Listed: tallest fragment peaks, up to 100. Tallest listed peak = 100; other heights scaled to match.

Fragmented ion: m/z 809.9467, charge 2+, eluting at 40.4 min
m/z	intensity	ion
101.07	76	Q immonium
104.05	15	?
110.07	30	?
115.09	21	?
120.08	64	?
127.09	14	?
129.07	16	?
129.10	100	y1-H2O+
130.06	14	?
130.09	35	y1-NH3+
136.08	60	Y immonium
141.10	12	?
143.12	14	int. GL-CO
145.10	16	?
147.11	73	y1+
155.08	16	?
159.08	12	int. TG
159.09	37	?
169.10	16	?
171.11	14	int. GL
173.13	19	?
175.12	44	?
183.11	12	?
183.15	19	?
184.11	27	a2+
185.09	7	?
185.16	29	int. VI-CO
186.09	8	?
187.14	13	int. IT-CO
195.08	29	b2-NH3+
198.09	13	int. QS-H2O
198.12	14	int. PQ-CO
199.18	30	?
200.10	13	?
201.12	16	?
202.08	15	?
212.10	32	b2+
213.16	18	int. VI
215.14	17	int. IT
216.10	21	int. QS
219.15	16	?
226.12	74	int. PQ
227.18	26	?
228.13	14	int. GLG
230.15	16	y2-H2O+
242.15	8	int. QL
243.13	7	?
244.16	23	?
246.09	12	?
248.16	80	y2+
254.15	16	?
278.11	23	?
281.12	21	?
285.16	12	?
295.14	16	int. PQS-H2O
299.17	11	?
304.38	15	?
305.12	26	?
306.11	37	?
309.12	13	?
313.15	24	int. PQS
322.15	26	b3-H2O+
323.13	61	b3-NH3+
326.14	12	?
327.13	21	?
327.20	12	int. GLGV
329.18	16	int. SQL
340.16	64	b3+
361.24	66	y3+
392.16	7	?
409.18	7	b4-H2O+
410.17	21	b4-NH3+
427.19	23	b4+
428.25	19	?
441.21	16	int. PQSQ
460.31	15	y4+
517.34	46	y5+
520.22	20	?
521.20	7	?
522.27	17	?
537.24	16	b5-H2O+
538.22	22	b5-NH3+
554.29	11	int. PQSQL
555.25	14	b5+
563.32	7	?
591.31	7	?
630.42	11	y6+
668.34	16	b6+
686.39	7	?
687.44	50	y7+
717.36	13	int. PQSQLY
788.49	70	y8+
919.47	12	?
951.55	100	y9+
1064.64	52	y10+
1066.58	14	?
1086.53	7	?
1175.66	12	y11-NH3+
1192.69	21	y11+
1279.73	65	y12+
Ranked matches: {"NPQSQLYTGLGVITK": 0.99}
Elemental formula: C72H119N19O23; Share of listed intensity explained: 66%; Cleavages seen: 13 of 14; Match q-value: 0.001; From protein: Ribosome biogenesis protein NSA2 homolog (PCOR1329_LOCUS37126, A0ABN9TA78); Measured neutral mass: 1617.879 Da

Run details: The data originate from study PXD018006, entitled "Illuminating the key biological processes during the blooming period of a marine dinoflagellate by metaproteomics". The sample originates from Prorocentrum donghaiense. Sample details: material: cells (field phytoplankton); setting: coastal sea, dinoflagellate bloom area; extract: tryptic peptides, high-pH reversed-phase fraction. The digesting enzyme was trypsin. These are HCD spectra acquired on Q Exactive HF.